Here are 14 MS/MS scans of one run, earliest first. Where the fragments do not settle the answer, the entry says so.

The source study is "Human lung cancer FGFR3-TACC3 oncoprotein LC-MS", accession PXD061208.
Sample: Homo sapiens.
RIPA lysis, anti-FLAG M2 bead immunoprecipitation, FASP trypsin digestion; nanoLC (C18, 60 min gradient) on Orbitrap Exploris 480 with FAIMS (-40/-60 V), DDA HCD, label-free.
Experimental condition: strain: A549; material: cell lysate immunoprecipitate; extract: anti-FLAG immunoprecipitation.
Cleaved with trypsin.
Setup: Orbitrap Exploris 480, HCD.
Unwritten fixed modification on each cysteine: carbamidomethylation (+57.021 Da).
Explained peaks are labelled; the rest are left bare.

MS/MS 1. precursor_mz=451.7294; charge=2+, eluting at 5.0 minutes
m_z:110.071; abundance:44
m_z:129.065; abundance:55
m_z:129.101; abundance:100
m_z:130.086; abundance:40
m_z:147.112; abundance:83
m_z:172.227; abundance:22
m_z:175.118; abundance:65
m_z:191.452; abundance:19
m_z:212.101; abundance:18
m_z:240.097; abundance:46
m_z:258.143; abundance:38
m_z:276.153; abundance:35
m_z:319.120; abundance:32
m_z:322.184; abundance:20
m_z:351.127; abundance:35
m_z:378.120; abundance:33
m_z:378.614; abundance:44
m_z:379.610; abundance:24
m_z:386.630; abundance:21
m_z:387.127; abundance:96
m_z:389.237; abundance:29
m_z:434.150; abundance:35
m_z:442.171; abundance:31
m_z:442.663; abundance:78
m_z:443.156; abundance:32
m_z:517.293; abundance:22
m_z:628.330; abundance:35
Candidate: no peptide assigned
Precursor neutral mass: 901.444 Da

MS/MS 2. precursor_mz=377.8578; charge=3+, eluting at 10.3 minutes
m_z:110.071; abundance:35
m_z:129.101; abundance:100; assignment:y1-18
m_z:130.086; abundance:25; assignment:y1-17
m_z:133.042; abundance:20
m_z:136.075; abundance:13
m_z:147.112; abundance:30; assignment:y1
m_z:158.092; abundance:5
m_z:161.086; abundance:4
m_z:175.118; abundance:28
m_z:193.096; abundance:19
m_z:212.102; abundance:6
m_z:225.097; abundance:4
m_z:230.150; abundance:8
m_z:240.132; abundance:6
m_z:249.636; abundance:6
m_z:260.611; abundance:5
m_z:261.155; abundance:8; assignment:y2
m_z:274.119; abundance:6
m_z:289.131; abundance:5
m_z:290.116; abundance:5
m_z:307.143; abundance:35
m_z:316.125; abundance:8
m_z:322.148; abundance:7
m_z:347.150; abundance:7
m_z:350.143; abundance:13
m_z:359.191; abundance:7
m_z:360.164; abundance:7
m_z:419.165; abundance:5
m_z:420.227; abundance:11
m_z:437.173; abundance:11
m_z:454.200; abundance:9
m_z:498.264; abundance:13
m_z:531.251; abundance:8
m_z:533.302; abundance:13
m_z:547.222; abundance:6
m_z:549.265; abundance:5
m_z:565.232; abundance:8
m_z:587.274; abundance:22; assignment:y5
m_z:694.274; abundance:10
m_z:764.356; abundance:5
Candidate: LSDTKPNDNK (strong)
Error: -4.6 ppm | Intensity explained: 34% | Precursor neutral mass: 1130.552 Da

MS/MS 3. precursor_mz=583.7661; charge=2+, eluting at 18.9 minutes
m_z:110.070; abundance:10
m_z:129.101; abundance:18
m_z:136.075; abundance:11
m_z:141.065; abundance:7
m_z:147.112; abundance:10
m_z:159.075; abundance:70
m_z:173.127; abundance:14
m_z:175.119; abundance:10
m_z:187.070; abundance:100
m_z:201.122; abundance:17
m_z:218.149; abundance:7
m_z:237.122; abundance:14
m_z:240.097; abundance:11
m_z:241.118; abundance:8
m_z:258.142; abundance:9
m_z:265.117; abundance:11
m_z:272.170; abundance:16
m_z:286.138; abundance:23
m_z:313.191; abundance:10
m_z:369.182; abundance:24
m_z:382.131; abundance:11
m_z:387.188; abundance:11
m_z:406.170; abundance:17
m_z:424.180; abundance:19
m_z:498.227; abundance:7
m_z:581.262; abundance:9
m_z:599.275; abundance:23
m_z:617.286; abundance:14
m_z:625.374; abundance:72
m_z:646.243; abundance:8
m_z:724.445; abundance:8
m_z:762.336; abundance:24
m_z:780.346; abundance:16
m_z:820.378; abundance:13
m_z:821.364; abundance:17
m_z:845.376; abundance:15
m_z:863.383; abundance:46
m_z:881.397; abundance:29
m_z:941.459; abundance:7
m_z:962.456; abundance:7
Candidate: unknown
Precursor neutral mass: 1165.518 Da

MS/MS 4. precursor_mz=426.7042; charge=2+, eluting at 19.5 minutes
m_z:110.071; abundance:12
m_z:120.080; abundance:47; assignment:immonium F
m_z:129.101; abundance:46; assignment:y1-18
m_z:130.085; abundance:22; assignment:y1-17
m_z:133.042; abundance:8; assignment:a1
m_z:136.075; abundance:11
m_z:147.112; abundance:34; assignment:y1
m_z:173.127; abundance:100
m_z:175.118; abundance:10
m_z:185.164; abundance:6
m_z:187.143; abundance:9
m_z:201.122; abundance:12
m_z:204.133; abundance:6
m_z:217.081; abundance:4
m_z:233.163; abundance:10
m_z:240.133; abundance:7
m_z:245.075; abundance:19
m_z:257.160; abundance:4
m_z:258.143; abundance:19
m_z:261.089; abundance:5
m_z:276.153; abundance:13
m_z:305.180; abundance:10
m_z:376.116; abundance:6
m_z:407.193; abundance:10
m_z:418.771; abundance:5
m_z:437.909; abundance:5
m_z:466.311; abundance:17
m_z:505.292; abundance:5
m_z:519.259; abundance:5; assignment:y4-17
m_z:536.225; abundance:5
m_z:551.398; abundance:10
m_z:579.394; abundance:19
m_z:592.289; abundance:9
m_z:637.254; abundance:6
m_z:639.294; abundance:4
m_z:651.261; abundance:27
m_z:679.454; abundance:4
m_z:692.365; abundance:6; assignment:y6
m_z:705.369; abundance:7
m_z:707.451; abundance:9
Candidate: CGVQNFK (weak)
Precursor neutral mass: 851.394 Da

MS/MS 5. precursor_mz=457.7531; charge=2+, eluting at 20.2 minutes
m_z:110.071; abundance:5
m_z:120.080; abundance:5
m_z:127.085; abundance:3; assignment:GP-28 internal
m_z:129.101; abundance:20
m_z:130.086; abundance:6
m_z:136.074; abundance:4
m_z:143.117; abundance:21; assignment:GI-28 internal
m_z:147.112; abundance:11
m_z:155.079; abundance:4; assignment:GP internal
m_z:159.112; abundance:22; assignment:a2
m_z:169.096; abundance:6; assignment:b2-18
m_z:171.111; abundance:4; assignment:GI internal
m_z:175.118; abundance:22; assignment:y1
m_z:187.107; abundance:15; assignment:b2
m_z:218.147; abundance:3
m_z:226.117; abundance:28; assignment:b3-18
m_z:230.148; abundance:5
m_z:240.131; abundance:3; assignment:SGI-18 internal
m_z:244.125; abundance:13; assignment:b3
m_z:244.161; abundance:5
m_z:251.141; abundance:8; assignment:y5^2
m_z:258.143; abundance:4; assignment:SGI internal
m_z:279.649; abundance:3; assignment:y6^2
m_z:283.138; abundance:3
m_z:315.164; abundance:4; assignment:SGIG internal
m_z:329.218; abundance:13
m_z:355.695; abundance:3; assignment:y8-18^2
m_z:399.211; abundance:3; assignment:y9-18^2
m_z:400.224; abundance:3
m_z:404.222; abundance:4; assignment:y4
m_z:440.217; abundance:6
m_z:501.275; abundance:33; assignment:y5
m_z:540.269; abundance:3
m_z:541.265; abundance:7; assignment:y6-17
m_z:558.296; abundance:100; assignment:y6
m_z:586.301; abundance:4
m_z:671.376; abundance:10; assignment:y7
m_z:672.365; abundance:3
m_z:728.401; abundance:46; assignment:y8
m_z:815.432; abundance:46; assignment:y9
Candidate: VSGIGPSAAR (very strong)
Error: -7.1 ppm | Intensity explained: 81% | Precursor neutral mass: 913.492 Da

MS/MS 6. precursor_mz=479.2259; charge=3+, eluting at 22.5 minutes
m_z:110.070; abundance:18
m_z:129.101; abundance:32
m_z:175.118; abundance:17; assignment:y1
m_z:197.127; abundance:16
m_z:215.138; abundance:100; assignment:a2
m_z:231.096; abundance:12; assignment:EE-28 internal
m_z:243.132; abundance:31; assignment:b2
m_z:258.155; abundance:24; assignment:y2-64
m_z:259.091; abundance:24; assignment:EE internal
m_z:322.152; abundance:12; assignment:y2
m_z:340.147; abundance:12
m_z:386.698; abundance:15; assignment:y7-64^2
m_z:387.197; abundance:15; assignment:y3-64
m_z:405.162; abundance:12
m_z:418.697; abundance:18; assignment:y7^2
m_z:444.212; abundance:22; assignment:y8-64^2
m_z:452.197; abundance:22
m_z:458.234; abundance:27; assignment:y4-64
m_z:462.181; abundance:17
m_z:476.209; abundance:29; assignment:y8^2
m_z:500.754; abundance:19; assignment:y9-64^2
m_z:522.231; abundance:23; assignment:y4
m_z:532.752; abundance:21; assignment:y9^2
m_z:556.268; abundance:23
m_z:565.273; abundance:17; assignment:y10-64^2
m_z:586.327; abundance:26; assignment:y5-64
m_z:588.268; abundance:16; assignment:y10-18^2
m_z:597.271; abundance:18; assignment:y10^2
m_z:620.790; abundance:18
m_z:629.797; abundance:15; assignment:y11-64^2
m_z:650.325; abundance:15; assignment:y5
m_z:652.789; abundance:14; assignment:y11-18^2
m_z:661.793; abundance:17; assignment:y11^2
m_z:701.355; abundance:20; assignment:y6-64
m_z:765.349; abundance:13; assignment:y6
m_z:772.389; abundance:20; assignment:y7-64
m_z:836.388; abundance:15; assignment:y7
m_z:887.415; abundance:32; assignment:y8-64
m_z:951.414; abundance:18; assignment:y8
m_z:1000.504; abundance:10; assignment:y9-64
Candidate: LEELDADKAEM(+15.99)R (very strong)
Error: -7.1 ppm | Intensity explained: 80% | Precursor neutral mass: 1434.656 Da

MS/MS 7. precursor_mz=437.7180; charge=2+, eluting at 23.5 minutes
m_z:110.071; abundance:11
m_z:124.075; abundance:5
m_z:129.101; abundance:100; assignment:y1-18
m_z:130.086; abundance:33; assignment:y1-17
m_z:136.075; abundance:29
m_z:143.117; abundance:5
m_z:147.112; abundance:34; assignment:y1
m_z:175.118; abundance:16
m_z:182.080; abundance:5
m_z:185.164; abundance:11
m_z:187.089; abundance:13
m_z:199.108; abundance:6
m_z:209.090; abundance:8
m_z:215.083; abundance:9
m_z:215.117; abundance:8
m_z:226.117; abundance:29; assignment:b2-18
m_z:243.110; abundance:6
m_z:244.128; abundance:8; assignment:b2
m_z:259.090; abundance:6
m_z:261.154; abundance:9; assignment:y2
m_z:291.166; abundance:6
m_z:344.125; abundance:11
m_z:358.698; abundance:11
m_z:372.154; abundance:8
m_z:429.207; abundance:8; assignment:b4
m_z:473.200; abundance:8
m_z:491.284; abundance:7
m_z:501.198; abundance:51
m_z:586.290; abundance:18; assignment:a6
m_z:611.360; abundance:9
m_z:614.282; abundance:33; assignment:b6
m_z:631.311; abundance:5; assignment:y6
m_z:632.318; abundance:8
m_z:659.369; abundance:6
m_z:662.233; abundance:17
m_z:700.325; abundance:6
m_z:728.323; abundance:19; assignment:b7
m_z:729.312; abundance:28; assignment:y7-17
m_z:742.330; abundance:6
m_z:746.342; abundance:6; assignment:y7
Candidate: KDNANANK (moderate)
Precursor neutral mass: 873.421 Da

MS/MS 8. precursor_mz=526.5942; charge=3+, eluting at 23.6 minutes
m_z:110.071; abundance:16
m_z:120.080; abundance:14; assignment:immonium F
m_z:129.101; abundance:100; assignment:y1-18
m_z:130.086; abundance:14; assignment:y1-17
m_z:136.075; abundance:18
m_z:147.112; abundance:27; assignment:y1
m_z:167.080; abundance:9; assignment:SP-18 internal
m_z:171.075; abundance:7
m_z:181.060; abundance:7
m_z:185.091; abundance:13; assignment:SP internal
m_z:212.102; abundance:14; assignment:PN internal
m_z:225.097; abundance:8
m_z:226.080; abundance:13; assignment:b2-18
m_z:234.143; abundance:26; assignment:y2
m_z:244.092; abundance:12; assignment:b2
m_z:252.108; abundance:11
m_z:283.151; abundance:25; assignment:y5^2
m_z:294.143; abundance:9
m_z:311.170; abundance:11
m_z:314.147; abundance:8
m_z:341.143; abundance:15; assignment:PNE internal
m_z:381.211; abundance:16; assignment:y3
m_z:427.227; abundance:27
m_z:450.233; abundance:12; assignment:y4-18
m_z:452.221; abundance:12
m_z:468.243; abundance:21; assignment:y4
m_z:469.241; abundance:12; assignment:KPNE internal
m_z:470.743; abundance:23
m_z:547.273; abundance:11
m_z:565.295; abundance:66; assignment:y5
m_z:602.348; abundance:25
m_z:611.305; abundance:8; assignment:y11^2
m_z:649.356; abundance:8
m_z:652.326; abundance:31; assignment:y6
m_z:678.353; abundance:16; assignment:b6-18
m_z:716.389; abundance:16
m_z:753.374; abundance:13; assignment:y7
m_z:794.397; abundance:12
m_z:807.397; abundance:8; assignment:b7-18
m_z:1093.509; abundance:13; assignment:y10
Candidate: ENIKPNETSPSFSK (very strong)
Error: -7.9 ppm | Intensity explained: 68% | Precursor neutral mass: 1576.761 Da

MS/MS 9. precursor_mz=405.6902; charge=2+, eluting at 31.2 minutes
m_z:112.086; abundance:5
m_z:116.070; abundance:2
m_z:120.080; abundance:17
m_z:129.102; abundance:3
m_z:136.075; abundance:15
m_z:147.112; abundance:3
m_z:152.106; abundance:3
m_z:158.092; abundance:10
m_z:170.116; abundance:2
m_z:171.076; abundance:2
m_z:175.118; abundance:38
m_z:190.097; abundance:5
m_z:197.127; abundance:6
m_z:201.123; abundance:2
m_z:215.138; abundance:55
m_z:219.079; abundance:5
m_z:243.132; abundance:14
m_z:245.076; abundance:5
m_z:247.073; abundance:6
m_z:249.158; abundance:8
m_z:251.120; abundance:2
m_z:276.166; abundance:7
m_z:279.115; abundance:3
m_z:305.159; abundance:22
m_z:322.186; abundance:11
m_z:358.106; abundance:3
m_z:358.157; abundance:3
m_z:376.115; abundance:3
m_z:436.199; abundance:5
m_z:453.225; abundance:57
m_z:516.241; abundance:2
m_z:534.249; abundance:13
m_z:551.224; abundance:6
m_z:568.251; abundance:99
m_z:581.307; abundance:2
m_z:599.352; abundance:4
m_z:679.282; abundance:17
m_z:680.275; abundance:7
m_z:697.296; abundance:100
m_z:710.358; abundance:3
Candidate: unassigned
Precursor neutral mass: 809.366 Da

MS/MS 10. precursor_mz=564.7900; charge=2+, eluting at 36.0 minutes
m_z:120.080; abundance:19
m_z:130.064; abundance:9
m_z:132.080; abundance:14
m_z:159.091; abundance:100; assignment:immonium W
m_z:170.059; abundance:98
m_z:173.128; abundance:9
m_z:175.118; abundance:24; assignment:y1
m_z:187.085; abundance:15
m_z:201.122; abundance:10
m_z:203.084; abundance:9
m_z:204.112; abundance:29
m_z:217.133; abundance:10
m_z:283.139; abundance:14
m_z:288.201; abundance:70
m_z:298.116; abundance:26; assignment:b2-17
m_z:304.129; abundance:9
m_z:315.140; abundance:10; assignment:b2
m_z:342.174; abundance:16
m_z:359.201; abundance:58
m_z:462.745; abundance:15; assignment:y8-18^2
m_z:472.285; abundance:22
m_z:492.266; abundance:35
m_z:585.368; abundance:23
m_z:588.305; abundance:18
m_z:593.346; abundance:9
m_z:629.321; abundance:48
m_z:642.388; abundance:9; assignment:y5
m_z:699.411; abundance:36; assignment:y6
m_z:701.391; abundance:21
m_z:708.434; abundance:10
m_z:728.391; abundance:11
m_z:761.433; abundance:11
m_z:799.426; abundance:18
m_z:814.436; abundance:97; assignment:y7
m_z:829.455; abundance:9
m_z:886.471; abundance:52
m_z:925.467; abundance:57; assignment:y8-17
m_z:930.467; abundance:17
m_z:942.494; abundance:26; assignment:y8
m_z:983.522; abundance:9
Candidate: WQDGLEKPR (moderate)
Precursor neutral mass: 1127.565 Da

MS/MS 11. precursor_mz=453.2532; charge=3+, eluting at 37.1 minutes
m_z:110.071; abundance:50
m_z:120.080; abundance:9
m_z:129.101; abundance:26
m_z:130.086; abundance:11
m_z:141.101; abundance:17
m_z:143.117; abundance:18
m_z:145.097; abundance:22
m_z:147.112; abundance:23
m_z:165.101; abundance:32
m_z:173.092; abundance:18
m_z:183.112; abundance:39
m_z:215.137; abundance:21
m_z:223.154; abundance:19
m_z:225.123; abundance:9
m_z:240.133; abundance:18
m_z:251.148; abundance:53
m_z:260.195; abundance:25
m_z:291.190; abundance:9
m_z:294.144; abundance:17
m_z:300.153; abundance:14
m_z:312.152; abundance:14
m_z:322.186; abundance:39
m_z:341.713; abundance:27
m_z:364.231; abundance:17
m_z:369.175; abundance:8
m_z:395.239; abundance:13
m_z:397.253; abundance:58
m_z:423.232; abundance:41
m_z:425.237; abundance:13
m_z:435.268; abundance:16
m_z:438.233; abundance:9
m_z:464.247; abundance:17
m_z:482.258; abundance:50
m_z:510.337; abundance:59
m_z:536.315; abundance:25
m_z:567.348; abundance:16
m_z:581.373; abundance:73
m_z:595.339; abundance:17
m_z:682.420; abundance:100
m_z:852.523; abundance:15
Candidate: not identified
Precursor neutral mass: 1356.738 Da

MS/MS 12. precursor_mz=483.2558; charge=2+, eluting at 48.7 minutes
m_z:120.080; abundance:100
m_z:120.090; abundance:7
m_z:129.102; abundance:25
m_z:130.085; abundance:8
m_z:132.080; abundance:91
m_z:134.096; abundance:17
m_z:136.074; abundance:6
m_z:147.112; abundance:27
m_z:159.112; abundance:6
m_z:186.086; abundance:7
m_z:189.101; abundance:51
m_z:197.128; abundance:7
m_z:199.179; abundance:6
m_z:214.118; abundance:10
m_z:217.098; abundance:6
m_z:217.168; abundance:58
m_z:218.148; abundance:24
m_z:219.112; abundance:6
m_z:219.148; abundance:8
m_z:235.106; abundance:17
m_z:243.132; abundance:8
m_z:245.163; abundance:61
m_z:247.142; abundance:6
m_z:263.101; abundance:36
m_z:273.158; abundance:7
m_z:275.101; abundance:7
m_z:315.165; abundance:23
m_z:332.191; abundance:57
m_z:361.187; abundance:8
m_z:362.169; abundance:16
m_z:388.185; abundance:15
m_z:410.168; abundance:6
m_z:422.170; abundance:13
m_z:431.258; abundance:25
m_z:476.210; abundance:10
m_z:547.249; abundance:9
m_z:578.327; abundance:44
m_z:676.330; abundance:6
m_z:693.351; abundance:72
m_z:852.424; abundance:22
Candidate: unassigned
Precursor neutral mass: 964.497 Da

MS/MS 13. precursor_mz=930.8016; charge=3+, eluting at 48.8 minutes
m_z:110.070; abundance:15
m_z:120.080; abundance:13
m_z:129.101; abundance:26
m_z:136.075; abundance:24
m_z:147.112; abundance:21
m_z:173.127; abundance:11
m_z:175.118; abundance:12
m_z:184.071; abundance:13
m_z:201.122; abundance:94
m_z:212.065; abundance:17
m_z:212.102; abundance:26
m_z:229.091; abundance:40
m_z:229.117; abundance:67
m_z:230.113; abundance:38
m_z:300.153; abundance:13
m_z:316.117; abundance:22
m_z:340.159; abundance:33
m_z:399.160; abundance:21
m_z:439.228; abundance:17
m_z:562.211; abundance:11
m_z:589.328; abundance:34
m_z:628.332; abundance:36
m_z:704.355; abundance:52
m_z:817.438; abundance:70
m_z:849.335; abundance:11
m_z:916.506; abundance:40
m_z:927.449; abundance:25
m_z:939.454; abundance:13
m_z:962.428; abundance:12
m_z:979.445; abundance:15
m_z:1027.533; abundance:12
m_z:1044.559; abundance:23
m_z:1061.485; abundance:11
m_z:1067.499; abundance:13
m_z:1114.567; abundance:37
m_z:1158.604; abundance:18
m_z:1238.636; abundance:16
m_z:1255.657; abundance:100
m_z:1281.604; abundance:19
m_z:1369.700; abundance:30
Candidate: no peptide assigned
Precursor neutral mass: 2789.383 Da

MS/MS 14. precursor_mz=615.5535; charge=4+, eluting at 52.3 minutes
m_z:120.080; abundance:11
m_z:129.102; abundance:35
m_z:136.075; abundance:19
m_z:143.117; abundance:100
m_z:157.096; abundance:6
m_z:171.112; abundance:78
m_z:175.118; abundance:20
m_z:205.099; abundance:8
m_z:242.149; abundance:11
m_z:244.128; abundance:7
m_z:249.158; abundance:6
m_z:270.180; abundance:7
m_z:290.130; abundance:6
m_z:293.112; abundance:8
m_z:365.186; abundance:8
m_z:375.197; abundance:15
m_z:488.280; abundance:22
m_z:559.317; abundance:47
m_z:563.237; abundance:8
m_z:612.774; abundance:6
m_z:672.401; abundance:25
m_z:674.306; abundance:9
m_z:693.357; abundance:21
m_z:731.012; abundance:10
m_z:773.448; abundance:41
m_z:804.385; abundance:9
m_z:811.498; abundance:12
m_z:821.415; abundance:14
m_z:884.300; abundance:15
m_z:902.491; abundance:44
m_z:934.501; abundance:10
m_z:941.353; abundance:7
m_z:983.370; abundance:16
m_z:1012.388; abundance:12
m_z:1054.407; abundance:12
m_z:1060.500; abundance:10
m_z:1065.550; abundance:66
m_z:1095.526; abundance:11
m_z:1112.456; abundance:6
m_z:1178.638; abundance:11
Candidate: no reliable match
Precursor neutral mass: 2458.185 Da